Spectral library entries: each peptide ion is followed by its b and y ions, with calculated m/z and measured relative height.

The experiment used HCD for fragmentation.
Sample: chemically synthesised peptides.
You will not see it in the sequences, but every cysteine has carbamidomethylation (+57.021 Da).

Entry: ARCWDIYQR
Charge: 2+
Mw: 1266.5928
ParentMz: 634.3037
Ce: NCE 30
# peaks
175.119: I = 40 [y1]
228.146: I = 11 [b2]
303.178: I = 7 [y2]
345.145: I = 1 [b5^2]
388.176: I = 4 [b3]
466.241: I = 12 [y3]
520.735: I = 7 [y7^2]
574.255: I = 2 [b4]
579.325: I = 96 [y4]
598.785: I = 4 [y8^2]
689.282: I = 100 [b5]
694.352: I = 19 [y5]
802.366: I = 28 [b6]
880.431: I = 16 [y6]
965.430: I = 21 [b7]
1040.462: I = 34 [y7]
1093.488: I = 23 [b8]

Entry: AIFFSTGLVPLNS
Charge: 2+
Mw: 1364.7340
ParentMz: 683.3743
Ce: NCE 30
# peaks
106.050: I = 2 [y1]
185.128: I = 14 [b2]
220.093: I = 34 [y2]
332.197: I = 18 [b3]
333.177: I = 3 [y3]
430.230: I = 100 [y4]
479.265: I = 4 [b4]
529.298: I = 9 [y5]
566.297: I = 2 [b5]
724.366: I = 11 [b7]
837.451: I = 10 [b8]
936.519: I = 9 [b9]

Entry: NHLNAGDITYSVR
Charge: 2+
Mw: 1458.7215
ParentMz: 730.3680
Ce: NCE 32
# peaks
175.119: I = 8 [y1]
252.109: I = 100 [b2]
274.187: I = 2 [y2]
361.219: I = 4 [y3]
365.193: I = 34 [b3]
479.236: I = 7 [b4]
524.283: I = 3 [y4]
550.273: I = 5 [b5]
607.295: I = 1 [b6]
625.330: I = 7 [y5]
673.347: I = 14 [y12^2]
738.414: I = 23 [y6]
835.406: I = 2 [b8]
853.441: I = 4 [y7]
910.463: I = 28 [y8]
981.500: I = 27 [y9]
1095.543: I = 78 [y10]
1208.627: I = 59 [y11]

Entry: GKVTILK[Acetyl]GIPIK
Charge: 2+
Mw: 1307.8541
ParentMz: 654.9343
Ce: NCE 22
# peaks
147.113: I = 12 [y1]
186.124: I = 33 [b2]
260.197: I = 1 [y2]
285.192: I = 21 [b3]
357.250: I = 100 [y3]
386.240: I = 10 [b4]
470.334: I = 11 [y4]
499.324: I = 21 [b5]
525.340: I = 1 [b10^2]
527.355: I = 27 [y5]
562.376: I = 4 [y10^2]
581.882: I = 1 [b11^2]
612.408: I = 12 [b6]
626.424: I = 3 [y11^2]
697.461: I = 20 [y6]
782.513: I = 23 [b7]
810.545: I = 37 [y7]
839.535: I = 11 [b8]
923.629: I = 17 [y8]
952.619: I = 85 [b9]
1024.677: I = 45 [y9]
1123.745: I = 33 [y10]
1162.756: I = 13 [b11]

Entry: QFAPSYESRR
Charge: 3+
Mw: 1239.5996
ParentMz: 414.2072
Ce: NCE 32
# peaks
175.119: I = 17 [y1]
209.630: I = 17 [y3^2]
274.151: I = 2 [y4^2]
276.134: I = 1 [b2]
347.171: I = 2 [b3]
355.683: I = 8 [y5^2]
399.199: I = 41 [y6^2]
418.252: I = 5 [y3]
447.725: I = 100 [y7^2]
483.244: I = 58 [y8^2]
533.751: I = 2 [b9^2]
547.295: I = 3 [y4]
556.778: I = 11 [y9^2]
694.320: I = 2 [b6]
710.358: I = 3 [y5]
797.390: I = 5 [y6]
894.443: I = 1 [y7]

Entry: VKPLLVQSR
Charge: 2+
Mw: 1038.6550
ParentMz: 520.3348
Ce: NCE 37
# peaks
175.119: I = 4 [y1]
228.171: I = 5 [b2]
262.151: I = 2 [y2]
390.210: I = 6 [y3]
406.753: I = 12 [y7^2]
470.801: I = 3 [y8^2]
489.278: I = 15 [y4]
602.362: I = 38 [y5]
715.446: I = 20 [y6]
812.499: I = 100 [y7]

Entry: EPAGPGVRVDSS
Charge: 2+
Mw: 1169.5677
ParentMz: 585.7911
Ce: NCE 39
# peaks
106.050: I = 14 [y1]
193.082: I = 21 [y2]
227.103: I = 12 [b2]
298.140: I = 3 [b3]
355.161: I = 3 [b4]
408.714: I = 45 [y8^2]
437.225: I = 6 [y9^2]
521.270: I = 7 [y11^2]
563.278: I = 36 [y5]
662.347: I = 20 [y6]
719.368: I = 77 [y7]
816.421: I = 100 [y8]
873.442: I = 81 [y9]
944.480: I = 78 [y10]

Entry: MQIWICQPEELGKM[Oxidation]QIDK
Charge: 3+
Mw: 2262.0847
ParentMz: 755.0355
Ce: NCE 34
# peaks
147.113: I = 11 [y1]
260.106: I = 100 [b2]
262.140: I = 11 [y2]
373.190: I = 21 [b3]
375.224: I = 4 [y3]
503.282: I = 5 [y4]
559.270: I = 6 [b4]
650.318: I = 7 [y5]
652.332: I = 17 [y11^2]
672.354: I = 2 [b5]
716.361: I = 2 [y12^2]
778.413: I = 4 [y6]
796.376: I = 10 [y13^2]
835.434: I = 13 [y7]
852.918: I = 7 [y14^2]
945.958: I = 6 [y15^2]
948.518: I = 6 [y8]
1077.561: I = 5 [y9]
1206.604: I = 3 [y10]
1303.656: I = 31 [y11]
1431.715: I = 2 [y12]
1704.829: I = 2 [y14]

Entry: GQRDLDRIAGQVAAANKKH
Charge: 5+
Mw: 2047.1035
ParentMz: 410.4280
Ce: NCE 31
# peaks
156.077: I = 100 [y1]
171.598: I = 1 [b3^2]
186.087: I = 7 [b2]
229.111: I = 2 [b4^2]
247.145: I = 2 [y7^3]
263.658: I = 4 [y4^2]
284.172: I = 8 [y2]
299.177: I = 21 [y5^2]
334.696: I = 39 [y6^2]
342.188: I = 3 [b3]
370.214: I = 59 [y7^2]
412.267: I = 5 [y3]
419.748: I = 12 [y8^2]
421.217: I = 26 [b7^2]
457.215: I = 10 [b4]
477.759: I = 10 [b8^2]
513.278: I = 23 [b9^2]
526.310: I = 13 [y4]
541.789: I = 54 [b10^2]
570.299: I = 2 [b5]
597.347: I = 19 [y5]
605.818: I = 65 [b11^2]
655.352: I = 4 [b12^2]
668.384: I = 10 [y6]
685.326: I = 4 [b6]
739.421: I = 5 [y7]

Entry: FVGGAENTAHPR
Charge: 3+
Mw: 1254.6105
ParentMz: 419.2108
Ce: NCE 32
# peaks
175.119: I = 25 [y1]
205.119: I = 3 [y3^2]
247.144: I = 15 [b2]
272.172: I = 100 [y2]
291.161: I = 2 [y5^2]
348.183: I = 6 [y6^2]
409.231: I = 36 [y3]
412.704: I = 6 [y7^2]
448.223: I = 6 [y8^2]
476.733: I = 4 [y9^2]
480.268: I = 45 [y4]
505.244: I = 16 [y10^2]
554.778: I = 2 [y11^2]
581.315: I = 34 [y5]
695.358: I = 54 [y6]
824.401: I = 19 [y7]
895.438: I = 3 [y8]
952.460: I = 1 [y9]
1009.481: I = 4 [y10]

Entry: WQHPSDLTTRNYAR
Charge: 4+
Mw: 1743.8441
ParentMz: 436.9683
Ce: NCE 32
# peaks
175.119: I = 9 [y1]
246.156: I = 2 [y2]
390.709: I = 3 [y6^2]
409.219: I = 1 [y3]
431.890: I = 11 [y11^3]
441.233: I = 13 [y7^2]
452.204: I = 3 [b3]
477.576: I = 3 [y12^3]
497.775: I = 30 [y8^2]
523.262: I = 3 [y4]
555.289: I = 16 [y9^2]
598.805: I = 41 [y10^2]
647.331: I = 100 [y11^2]

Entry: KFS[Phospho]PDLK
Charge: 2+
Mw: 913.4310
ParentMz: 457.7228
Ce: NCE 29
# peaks
147.113: I = 45 [y1]
260.197: I = 100 [y2]
276.171: I = 21 [b2]
375.224: I = 3 [y3]
443.169: I = 3 [b3]
472.277: I = 27 [y4]
639.275: I = 6 [y5]
655.249: I = 50 [b5]
768.333: I = 3 [b6]
786.343: I = 8 [y6]

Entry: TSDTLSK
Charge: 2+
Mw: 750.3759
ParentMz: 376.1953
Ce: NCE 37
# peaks
147.113: I = 74 [y1]
189.087: I = 22 [b2]
234.145: I = 100 [y2]
304.114: I = 39 [b3]
347.229: I = 27 [y3]
448.277: I = 25 [y4]
563.304: I = 16 [y5]
650.336: I = 21 [y6]

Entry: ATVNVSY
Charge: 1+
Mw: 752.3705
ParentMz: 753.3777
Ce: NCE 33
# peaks
173.092: I = 39 [b2]
182.081: I = 9 [y1]
269.113: I = 25 [y2]
272.160: I = 16 [b3]
386.203: I = 100 [b4]
485.272: I = 54 [b5]
572.304: I = 6 [b6]